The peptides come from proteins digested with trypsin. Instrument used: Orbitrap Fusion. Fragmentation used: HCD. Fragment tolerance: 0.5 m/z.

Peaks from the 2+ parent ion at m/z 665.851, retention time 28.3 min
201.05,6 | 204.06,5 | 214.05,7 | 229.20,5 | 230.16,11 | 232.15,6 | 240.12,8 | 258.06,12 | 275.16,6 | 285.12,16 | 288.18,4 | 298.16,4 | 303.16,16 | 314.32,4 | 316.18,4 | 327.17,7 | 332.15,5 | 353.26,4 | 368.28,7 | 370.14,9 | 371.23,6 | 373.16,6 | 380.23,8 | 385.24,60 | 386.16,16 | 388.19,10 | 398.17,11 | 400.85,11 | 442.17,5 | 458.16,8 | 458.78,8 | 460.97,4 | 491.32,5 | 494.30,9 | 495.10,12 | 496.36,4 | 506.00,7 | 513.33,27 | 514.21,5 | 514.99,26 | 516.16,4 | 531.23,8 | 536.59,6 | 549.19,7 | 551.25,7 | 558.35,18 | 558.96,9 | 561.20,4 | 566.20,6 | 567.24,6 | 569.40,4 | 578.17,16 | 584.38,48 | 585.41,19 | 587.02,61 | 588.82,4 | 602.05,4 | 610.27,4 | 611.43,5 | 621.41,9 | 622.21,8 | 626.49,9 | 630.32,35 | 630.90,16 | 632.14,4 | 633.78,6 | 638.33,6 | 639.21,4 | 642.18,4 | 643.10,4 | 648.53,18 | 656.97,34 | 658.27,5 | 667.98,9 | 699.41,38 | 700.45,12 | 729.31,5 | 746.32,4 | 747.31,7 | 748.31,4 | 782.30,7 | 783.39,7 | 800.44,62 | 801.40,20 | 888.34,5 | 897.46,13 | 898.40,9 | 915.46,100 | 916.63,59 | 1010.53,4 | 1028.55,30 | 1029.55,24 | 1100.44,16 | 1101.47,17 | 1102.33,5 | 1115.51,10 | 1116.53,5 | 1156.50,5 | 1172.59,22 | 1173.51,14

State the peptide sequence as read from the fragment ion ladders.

Precursor neutral mass is 1329.687 Da (m/z 665.851, charge state 2+).

Take water plus a proton (19.018) as the start and read the y series from the C-terminus:
y2 288.18: +269.16 = a gap consistent with L/I + R
y3 385.24: +97.06 = P
y4 513.33: +128.09 = K/Q
y5 584.38: +71.05 = A
y6 699.41: +115.03 = D
y7 800.44: +101.03 = T
y8 915.46: +115.02 = D
y9 1028.55: +113.09 = L/I
y10 1115.51: +86.96 = S
y11 1172.59: +57.08 = G
Whole peptide (MH+) minus the last y ion: 158.10 = a gap consistent with A + S, or G + T

b ladder, read from the N-terminal end, beginning with a proton (1.007):
b(n) 303.16: +302.15 = unidentified residues
b(n) 531.23: +228.07 = a gap consistent with D + L/I, or E + V, or M + P, or N + N
b(n) 747.31: +216.08 = a gap consistent with C + L/I, or D + T, or E + S
b(n) 1156.50: +409.19 = unidentified residues
MH+ less water exceeds the last b ion by 156.18, corresponding to R

Between the cleavages of b 1156.50 and y 288.18, by the precursor mass: 112.98 = L/I

Putting the steps together: (158.10 Da)GSLDTDA(K/Q)PLR. This is not a full sequence. Each L may be isoleucine.

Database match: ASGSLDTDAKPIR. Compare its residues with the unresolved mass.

158.10: AS, 158.069 by calculation
Its calculated mass is 1329.689 Da, and the precursor gives 1329.687.

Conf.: firm, 99%
Labelled peaks:
* 915.46 = y8+
* 800.44 = y7+
* 587.02 = y11++
* 385.24 = y3+
* 916.63 = y8+ M+1
* 584.38 = y5+
* 699.41 = y6+
* 630.32 = y12++
* 656.97 = parent-H2O++
* 1028.55 = y9+
* 513.33 = y4+
* 514.99 = y9++
* 1029.55 = y9+ M+1
* 1172.59 = y11+
* 801.40 = y7+ M+1
* 585.41 = y5+ M+1
* 558.35 = y10++
* 386.16 = y3+ M+1
* 285.12 = b4-H2O+
* 303.16 = b4+
* 1173.51 = y11+ M+1
* 897.46 = y8-H2O+
* 700.45 = y6+ M+1
* 400.85 = y7++
* 398.17 = b5-H2O+
* 388.19 = a5+
* 1115.51 = y10+
* 458.16 = y8++
* 531.23 = b6+
* 747.31 = b8+
* 368.28 = y3-NH3+
* 783.39 = y7-NH3+
* 275.16 = a4+
* 729.31 = b8-H2O+
* 1156.50 = b12+
* 1116.53 = y10+ M+1
* 514.21 = y4+ M+1
* 1010.53 = y9-H2O+
* 496.36 = y4-NH3+
* 288.18 = y2+
* 748.31 = b8+ M+1